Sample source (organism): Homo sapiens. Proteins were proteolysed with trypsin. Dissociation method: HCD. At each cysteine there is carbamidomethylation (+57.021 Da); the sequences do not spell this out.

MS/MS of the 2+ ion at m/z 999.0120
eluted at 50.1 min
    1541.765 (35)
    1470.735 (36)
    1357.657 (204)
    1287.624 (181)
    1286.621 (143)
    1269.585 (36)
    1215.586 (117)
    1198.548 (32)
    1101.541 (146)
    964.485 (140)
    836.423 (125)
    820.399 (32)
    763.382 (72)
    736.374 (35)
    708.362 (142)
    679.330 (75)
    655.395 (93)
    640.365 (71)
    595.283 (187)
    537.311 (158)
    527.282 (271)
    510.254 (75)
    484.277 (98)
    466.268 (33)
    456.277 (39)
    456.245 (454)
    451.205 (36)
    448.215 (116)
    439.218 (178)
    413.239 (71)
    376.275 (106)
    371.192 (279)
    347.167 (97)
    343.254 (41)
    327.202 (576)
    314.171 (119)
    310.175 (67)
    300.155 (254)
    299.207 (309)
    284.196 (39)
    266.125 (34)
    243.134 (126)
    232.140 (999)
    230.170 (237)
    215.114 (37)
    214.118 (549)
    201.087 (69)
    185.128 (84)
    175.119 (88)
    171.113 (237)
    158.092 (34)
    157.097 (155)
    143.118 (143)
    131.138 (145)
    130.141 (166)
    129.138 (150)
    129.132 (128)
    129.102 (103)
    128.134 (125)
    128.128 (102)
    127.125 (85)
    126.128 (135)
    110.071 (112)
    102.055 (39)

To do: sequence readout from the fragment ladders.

The precursor at m/z 999.0120, charge 2+, has a neutral mass of 1996.009 Da.

The y series is read from the C-terminus and starts from water plus a proton (19.018):
y1 175.119: +156.101 = R
y2 232.140: +57.021 = G
y3 347.167: +115.027 = D
y4 448.215: +101.048 = T
y5 595.283: +147.068 = F
y6 708.362: +113.079 = L/I
y7 836.423: +128.061 = Q
y8 964.485: +128.062 = Q
y9 1101.541: +137.056 = H
y10 1215.586: +114.045 = N
y11 1286.621: +71.035 = A
y12 1357.657: +71.036 = A
y13 1470.735: +113.078 = L/I
From: last y ion; to: whole peptide (MH+); difference: 526.28 = residues not identified by this step

b fragments, read from the N-terminus, starting with one proton (1.007):
b 157.097: +156.090 = a gap consistent with R, or G + V
b 214.118: +57.021 = G
b 327.202: +113.084 = L/I
b 456.245: +129.043 = E
b 527.282: +71.037 = A
b 640.365: +113.083 = L/I

Partial sequence: <gap 156.090>GLEALAANHQQLFTDGR. I and L are not distinguished.

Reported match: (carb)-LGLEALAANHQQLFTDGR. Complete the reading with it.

(carb)-L weighs 156.090, for the gap of 156.090.
Calculated mass 1996.013 Da; observed 1996.009 Da.

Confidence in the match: high, 99%
Fragment matches:
* 232.14 = y2
* 327.20 = b3
* 214.12 = b2
* 456.25 = b4
* 299.21 = a3
* 371.19 = int(GLEA)
* 527.28 = b5
* 300.16 = int(GLE)
* 171.11 = int(GL)
* 1357.66 = y12
* 595.28 = y5
* 1287.62 = y11 13C
* 157.10 = b1
* 1101.54 = y9
* 143.12 = int(GL-CO)
* 1286.62 = y11
* 708.36 = y6
* 964.49 = y8
* 243.13 = int(LE)
* 836.42 = y7
* 314.17 = int(LEA)
* 1215.59 = y10
* 448.22 = y4
* 110.07 = immonium H
* 129.10 = a1
* 347.17 = y3
* 175.12 = y1
* 185.13 = int(AL)
* 679.33 = y12^2
* 640.37 = b6
* 201.09 = int(EA)
* 102.06 = immonium E
* 215.11 = y2-NH3
* 1470.74 = y13
* 451.21 = int(ANHQ)
* 1269.59 = y11-NH3
* 158.09 = y1-NH3
* 266.13 = int(HQ)
* 1198.55 = y10-NH3